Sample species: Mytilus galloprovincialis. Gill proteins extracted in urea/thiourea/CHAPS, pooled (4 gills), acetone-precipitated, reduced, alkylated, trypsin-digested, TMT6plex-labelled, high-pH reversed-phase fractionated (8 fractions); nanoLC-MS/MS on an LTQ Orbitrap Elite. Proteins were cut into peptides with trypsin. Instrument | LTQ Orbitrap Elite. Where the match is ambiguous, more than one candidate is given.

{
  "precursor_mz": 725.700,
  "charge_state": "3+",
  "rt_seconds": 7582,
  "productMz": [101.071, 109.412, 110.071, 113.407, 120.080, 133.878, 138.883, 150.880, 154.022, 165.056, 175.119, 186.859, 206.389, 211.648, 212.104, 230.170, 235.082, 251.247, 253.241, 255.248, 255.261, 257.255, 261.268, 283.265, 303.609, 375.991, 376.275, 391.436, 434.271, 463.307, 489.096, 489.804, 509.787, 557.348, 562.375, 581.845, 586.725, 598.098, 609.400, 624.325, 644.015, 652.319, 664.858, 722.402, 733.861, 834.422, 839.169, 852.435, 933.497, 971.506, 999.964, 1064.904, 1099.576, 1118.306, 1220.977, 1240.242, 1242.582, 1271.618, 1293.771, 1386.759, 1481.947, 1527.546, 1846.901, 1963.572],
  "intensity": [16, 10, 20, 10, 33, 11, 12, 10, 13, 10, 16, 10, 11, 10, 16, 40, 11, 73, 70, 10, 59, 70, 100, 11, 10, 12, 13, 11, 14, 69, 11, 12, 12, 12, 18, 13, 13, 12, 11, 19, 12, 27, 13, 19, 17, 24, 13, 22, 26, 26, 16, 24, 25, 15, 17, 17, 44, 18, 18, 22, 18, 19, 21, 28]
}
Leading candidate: SRGFGFVTFQDPNC[Carbamidomethyl]VSK[TMT6plex], strong, 90%
Modified residues: carbamidomethylation on C14 and a TMT 6/10/11-plex tag on K17; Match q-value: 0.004; From protein: RRM domain-containing protein (MGAL_10B057599, A0A8B6C968); Residues: 56-72; Species: Mytilus galloprovincialis
Explained peaks: immonium Q at 101.071 | immonium F at 120.080 | tag ion at 230.170 | y1+ at 376.275 | y2+ at 463.307 | y3+ at 562.375 | a6+ at 624.325 | b6+ at 652.319 | y4+ at 722.402 | b8-H2O+ at 834.422 | b8+ at 852.435 | y6+ at 933.497 | b11+ at 1242.582